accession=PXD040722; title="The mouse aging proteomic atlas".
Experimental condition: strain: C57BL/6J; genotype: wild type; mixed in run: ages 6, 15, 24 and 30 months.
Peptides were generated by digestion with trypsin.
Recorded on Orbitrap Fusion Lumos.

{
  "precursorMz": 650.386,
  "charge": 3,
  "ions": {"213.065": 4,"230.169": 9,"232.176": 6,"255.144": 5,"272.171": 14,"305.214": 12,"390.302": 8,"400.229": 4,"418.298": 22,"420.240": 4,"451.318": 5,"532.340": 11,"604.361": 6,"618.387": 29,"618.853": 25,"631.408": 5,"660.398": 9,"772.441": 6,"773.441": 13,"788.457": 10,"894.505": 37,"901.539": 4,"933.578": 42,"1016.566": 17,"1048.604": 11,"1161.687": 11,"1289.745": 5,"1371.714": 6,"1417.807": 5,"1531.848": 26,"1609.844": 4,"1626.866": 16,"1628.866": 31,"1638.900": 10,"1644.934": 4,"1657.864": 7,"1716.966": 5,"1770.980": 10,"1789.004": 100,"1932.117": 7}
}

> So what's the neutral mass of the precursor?
It is 1948.136 Da, since (m/z − 1.00728) × 3 gives that value.

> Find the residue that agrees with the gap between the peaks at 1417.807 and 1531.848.
The gap equals 114.041 and corresponds to asparagine (N), which has a residue mass of 114.043.

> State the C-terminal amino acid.
R = arginine.

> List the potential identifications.
(tmtpro)-INQQLDTK(tmtpro)QPR - very high, 99%

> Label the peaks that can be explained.
272.171 is y_2, 400.229 is y_3, 933.578 is y_5, 1048.604 is y_6, 1161.687 is y_7, 1289.745 is y_8, 1417.807 is y_9, 1531.848 is y_10, 418.298 is b_1, 532.340 is b_2, 660.398 is b_3, 788.457 is b_4, 901.539 is b_5, 1016.566 is b_6, 255.144 is y_2-NH3, 390.302 is a_1, 305.214 is intact tag

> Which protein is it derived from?
Myosin-2 (Myh2, G3UW82), residues 446 to 456; number of other genes with the same peptide: 4.

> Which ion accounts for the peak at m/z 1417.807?
The annotation at m/z 1417.807 is y_9, which stands for the last 9 residues (QQLDTKQPR), charge 1+.